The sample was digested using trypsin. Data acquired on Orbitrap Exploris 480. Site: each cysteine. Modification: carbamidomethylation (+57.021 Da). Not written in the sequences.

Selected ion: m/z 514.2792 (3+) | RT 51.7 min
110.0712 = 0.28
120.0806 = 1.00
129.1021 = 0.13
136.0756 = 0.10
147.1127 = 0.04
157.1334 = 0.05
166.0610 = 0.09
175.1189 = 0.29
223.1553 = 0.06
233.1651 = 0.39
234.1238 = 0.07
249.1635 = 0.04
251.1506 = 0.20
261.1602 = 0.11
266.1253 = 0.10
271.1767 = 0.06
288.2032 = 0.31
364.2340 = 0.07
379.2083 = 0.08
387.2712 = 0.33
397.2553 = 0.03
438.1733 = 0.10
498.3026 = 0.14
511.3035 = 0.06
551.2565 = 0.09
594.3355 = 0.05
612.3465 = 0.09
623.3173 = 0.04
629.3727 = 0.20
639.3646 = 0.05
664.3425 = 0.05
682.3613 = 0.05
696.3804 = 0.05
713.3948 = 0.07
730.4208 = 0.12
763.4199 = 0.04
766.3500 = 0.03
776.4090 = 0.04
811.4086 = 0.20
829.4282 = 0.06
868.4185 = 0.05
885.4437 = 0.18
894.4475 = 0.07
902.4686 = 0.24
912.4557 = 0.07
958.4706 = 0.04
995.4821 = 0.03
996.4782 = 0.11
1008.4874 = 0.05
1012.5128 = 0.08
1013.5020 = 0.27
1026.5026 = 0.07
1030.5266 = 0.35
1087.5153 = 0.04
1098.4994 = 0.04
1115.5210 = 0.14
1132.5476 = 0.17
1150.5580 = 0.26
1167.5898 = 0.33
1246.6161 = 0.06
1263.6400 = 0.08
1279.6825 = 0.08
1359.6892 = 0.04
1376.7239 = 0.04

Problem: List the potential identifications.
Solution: FLIHQGDTNQVIR
How sure: near certain
Competing matches: none found

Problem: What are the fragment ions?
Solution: {"175.1189": "y1+", "288.2032": "y2+", "387.2712": "y3+", "629.3727": "y5+", "730.4208": "y6+", "902.4686": "y8+", "1030.5266": "y9+", "1167.5898": "y10+", "261.1602": "b2+", "511.3035": "b4+", "639.3646": "b5+", "696.3804": "b6+", "811.4086": "b7+", "912.4557": "b8+", "1026.5026": "b9+", "271.1767": "y2-NH3+", "498.3026": "y4-NH3+", "612.3465": "y5-NH3+", "713.3948": "y6-NH3+", "885.4437": "y8-NH3+", "1012.5128": "y9-H2O+", "1013.5020": "y9-NH3+", "1150.5580": "y10-NH3+", "1263.6400": "y11-NH3+", "1376.7239": "y12-NH3+", "894.4475": "b8-H2O+", "1008.4874": "b9-H2O+", "233.1651": "a2+", "223.1553": "internal IH-CO", "251.1506": "internal IH", "266.1253": "internal HQ", "364.2340": "internal LIH", "379.2083": "internal IHQ", "438.1733": "internal HQGD", "110.0712": "H immonium", "120.0806": "F immonium"}